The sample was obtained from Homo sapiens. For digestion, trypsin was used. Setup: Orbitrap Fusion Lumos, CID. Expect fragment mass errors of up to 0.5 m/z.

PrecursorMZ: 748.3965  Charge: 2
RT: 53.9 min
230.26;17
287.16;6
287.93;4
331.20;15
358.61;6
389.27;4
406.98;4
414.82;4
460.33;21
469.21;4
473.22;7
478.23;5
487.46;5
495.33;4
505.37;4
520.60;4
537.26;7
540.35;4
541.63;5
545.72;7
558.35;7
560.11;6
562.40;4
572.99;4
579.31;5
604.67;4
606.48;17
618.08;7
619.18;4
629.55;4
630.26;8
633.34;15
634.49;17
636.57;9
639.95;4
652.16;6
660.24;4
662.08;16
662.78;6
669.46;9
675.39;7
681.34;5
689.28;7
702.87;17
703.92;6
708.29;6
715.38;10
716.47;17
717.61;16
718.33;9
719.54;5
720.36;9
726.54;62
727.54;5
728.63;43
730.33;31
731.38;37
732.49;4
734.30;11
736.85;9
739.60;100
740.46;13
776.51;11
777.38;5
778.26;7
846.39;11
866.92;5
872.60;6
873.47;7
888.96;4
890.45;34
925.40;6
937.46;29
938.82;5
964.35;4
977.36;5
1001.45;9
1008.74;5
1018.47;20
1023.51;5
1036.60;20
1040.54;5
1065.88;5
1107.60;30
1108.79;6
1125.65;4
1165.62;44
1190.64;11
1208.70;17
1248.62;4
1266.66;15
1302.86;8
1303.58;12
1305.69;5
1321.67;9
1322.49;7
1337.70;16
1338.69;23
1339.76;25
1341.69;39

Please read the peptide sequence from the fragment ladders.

Taking the precursor at m/z 748.3965 with its charge of 2+, we get a neutral mass of 1494.778 Da.

y ions in order from the C-terminus, measured from water plus a proton (19.018):
y ion 389.27: +370.25 = a stretch of undetermined residues
y ion 776.51: +387.24 = a stretch of undetermined residues
y ion 890.45: +113.94 = N
y ion 1018.47: +128.02 = Q
y ion 1165.62: +147.15 = F
Subtracting the last y ion from MH+: 330.17 = T with the terminal +229.16

We read the b series from the N-terminus, starting from a proton (1.007):
b1 331.20: +330.19 = T with the terminal +229.16
b2 478.23: +147.03 = F
b3 606.48: +128.25 = Q
b4 720.36: +113.88 = N
b6 937.46: +217.10 = a gap (could be C(+57.02) + G, in either order)
b7 1036.60: +99.14 = V
b8 1107.60: +71.00 = A
b9 1208.70: +101.10 = T
b10 1321.67: +112.97 = L/I
Between the last b ion and the whole peptide (MH+ - H2O): 156.11 = R

Combined: [+229.1629]-TFQN<217.10>VATLR. These steps give only the mass of each gap. Read L as L or I.

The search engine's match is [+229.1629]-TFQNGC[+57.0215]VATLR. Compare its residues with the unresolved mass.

The gap of 217.10 is GC[+57.0215], calculated 217.052.
The whole peptide comes to 1494.782 Da, against 1494.778 measured.

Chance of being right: 99%
Identified fragments: 739.60 is precursor-H2O++, 1165.62 is y(10), 890.45 is y(8), 1107.60 is b(8), 937.46 is b(6), 460.33 is y(4) or b(2)-H2O, 1036.60 is b(7), 1018.47 is y(9), 1208.70 is b(9), 606.48 is b(3), 331.20 is b(1), 776.51 is y(7), 1190.64 is b(9)-H2O, 1001.45 is y(9)-NH3, 720.36 is b(4), 1321.67 is b(10), 873.47 is y(8)-NH3, 1322.49 is b(10) 13C, 1108.79 is b(8) 13C, 478.23 is b(2), 389.27 is y(3)